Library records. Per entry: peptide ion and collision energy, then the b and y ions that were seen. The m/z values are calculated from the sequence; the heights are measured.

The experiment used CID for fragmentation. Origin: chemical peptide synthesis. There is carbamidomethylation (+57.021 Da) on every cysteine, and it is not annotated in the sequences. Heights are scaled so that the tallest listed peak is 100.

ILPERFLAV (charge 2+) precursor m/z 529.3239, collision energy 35
189.123	2	y2+
227.175	8	b2+
302.207	1	y3+
303.192	1	y5++
305.190	1	b5++
324.228	1	b3+
416.240	100	y7++
435.266	1	b7++
449.276	1	y4+
453.271	1	b4+
470.784	15	b8++
472.782	2	y8++
605.377	1	y5+
609.372	1	b5+
734.420	1	y6+
756.440	1	b6+
831.472	30	y7+
869.524	5	b7+
940.561	2	b8+
944.556	1	y8+

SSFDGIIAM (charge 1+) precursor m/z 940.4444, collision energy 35
334.180	2	y3+
437.167	7	b4+
447.264	2	y4+
494.188	2	b5+
504.285	4	y5+
607.272	61	b6+
619.312	5	y6+
720.356	100	b7+
766.380	6	y7+
791.393	93	b8+
853.412	1	y8+

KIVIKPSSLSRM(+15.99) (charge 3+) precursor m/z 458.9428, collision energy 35
166.053	5	y1+
171.131	1	b3++
242.186	9	b2+
261.639	1	y4++
291.721	1	b5++
305.155	1	y5++
322.154	2	y2+
340.247	2	b6++
341.255	2	b3+
348.671	27	y6++
383.763	1	b7++
397.197	12	y7++
409.186	6	y3+
454.339	4	b4+
483.821	1	b9++
517.787	7	y9++
522.270	1	y4+
527.337	1	b10++
567.321	100	y10++
582.434	5	b5+
605.388	11	b11++
609.302	3	y5+
623.863	93	y11++
679.487	1	b6+
696.334	2	y6+
793.387	13	y7+
853.551	1	b8+
921.482	1	y8+
1034.566	1	y9+
1133.635	1	y10+

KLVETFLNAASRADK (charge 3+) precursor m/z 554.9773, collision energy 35
167.092	1	y3++
171.131	1	b3++
242.186	2	b2+
245.143	1	y4++
262.140	1	y2+
286.176	1	b5++
288.659	1	y5++
324.177	5	y6++
333.177	1	y3+
341.255	3	b3+
359.696	6	y7++
359.710	6	b6++
416.717	8	y8++
470.297	2	b4+
473.259	6	y9++
473.274	6	b8++
489.278	2	y4+
508.792	6	b9++
546.793	4	y10++
571.345	2	b5+
576.310	12	y5+
597.317	11	y11++
647.347	20	y6+
661.839	33	y12++
665.878	3	b12++
701.396	6	b13++
711.373	71	y13++
718.384	25	y7+
718.413	25	b6+
758.910	38	b14++
767.915	100	y14++
831.497	8	b7+
832.427	15	y8+
945.511	6	y9+
945.540	6	b8+
1016.578	1	b9+
1087.615	1	b10+
1092.580	1	y10+
1174.647	1	b11+
1193.627	1	y11+
1322.670	1	y12+

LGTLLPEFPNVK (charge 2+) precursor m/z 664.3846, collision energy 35
246.181	1	y2+
272.160	2	b3+
360.224	1	y3+
367.198	6	y6++
385.245	8	b4+
415.724	2	y7++
457.277	6	y4+
472.266	1	y8++
498.329	28	b5+
528.808	1	y9++
579.332	2	y10++
595.381	1	b6+
604.345	3	y5+
607.843	1	y11++
724.424	1	b7+
733.388	1	y6+
830.441	100	y7+
871.492	4	b8+
943.525	12	y8+
968.545	1	b9+
1056.609	1	y9+
1082.588	1	b10+
1157.656	1	y10+
1181.656	3	b11+
1214.678	1	y11+

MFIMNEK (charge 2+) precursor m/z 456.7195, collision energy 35
147.113	1	y1+
261.123	1	y4++
276.155	1	y2+
279.116	39	b2+
317.665	1	y5++
390.198	5	y3+
391.199	3	y6++
392.200	10	b3+
521.239	26	y4+
523.241	1	b4+
634.323	100	y5+
637.284	1	b5+
766.326	1	b6+
781.391	29	y6+

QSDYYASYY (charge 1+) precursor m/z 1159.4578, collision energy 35
331.125	1	b3+
345.145	1	y2+
432.177	3	y3+
494.188	5	b4+
503.214	2	y4+
657.251	12	b5+
666.277	9	y5+
728.289	25	b6+
815.321	28	b7+
829.340	4	y6+
944.367	3	y7+
978.384	100	b8+
1031.399	1	y8+

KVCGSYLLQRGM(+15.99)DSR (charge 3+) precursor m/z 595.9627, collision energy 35
175.119	1	y1+
223.115	1	b4++
228.171	1	b2+
262.151	42	y2+
291.121	1	y5++
348.163	1	b6++
369.172	1	y6++
377.178	1	y3+
388.201	1	b3+
404.705	1	b7++
433.201	1	y7++
445.223	1	b4+
461.247	1	b8++
489.743	1	y8++
524.213	1	y4+
525.276	1	b9++
532.255	1	b5+
546.285	1	y9++
581.235	2	y5+
603.327	1	b10++
627.817	1	y10++
631.837	1	b11++
671.333	1	y11++
695.318	1	b6+
699.843	8	y12++
705.355	1	b12++
737.336	1	y6+
762.869	100	b13++
779.859	38	y13++
806.385	2	b14++
808.402	1	b7+
829.393	41	y14++
921.486	1	b8+
978.479	1	y8+
1049.545	1	b9+
1262.667	1	b11+
1341.658	1	y11+
1398.679	1	y12+

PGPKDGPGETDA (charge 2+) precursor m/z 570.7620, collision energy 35
252.134	1	b3+
306.130	7	y3+
380.229	3	b4+
435.172	3	y4+
468.725	11	b10++
492.194	1	y5+
493.725	25	y10++
495.256	22	b5+
522.236	9	y11++
526.238	100	b11++
589.246	5	y6+
646.268	32	y7+
649.330	2	b7+
761.295	5	y8+
835.394	21	b9+
936.442	3	b10+
1043.464	2	y11+

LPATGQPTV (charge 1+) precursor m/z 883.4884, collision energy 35
282.181	2	b3+
316.187	11	y3+
383.229	6	b4+
440.250	3	b5+
444.245	2	y4+
501.267	1	y5+
568.309	100	b6+
602.314	6	y6+
665.362	3	b7+
673.352	5	y7+
766.409	10	b8+
770.404	14	y8+

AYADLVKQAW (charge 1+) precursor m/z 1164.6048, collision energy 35
404.193	1	y3+
421.172	5	b4+
532.288	27	y4+
534.256	16	b5+
631.356	6	y5+
633.324	43	b6+
744.440	10	y6+
761.419	9	b7+
859.467	4	y7+
889.478	75	b8+
930.504	4	y8+
960.515	100	b9+
1093.568	1	y9+

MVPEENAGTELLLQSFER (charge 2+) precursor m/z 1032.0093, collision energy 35
304.162	1	y2+
451.230	1	y3+
457.212	1	b4+
538.262	6	y4+
567.811	1	y9++
586.254	1	b5+
618.335	1	y10++
666.321	5	y5+
682.364	1	y12++
700.297	1	b6+
771.334	1	b7+
779.405	8	y6+
803.907	1	y14++
828.356	1	b8+
868.429	1	y15++
892.489	4	y7+
916.955	100	y16++
929.403	1	b9+
1005.573	4	y8+
1058.446	1	b10+
1134.615	2	y9+
1171.530	2	b11+
1235.663	1	y10+
1284.614	4	b12+
1292.684	5	y11+
1363.722	2	y12+
1397.698	3	b13+
1477.765	2	y13+
1525.757	3	b14+
1606.807	1	y14+
1612.789	1	b15+
1735.850	1	y15+
1832.902	1	y16+
1888.900	1	b17+

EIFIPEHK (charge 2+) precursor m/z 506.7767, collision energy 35
147.113	1	y1+
243.134	20	b2+
284.172	22	y2+
312.179	1	y5++
385.713	20	y6++
390.202	32	b3+
413.214	3	y3+
433.724	1	b7++
442.255	5	y7++
510.267	28	y4+
600.339	1	b5+
623.351	25	y5+
729.382	3	b6+
770.420	100	y6+
866.441	9	b7+